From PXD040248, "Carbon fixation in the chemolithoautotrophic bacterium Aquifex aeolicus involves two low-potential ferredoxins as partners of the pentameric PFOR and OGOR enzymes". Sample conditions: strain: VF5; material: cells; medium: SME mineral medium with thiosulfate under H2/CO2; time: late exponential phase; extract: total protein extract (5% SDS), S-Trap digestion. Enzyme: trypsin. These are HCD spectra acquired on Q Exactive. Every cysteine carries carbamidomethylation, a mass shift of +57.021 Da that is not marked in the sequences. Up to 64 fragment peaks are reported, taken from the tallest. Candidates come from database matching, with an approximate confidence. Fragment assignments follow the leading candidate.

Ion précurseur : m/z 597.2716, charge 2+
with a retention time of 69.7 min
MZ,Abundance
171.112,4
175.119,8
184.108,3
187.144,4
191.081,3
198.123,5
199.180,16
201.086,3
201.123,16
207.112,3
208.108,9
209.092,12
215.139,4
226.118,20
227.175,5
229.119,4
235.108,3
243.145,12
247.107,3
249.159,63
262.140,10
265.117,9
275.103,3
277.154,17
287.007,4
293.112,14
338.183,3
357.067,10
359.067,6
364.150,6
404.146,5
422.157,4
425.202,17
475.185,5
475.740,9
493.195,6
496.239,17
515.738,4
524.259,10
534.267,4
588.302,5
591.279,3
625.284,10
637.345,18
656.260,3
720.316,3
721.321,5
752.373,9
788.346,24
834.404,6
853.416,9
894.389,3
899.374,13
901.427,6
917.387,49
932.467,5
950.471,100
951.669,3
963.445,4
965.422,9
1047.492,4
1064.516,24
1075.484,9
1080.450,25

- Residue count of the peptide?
  9 amino acid residues.

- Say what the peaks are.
  a2 at 249.16, y2 at 262.14, b2 at 277.15, int(YEA) at 364.15, int(EYE-H2O) at 404.15, int(EYE) at 422.16, y3 at 425.20, int(EYEA) at 493.20, y4 at 496.24, y5 at 625.28, y6 at 788.35, y7-H2O at 899.37, y7 at 917.39, y8 at 1080.45

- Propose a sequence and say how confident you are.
  1. LYEYEAYDK (confident)

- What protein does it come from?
  Succinyl-CoA ligase beta subunit (sucC1, O67330), residues 3 to 11.

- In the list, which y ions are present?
  y2, y3, y4, y5, y6, y7 and y8.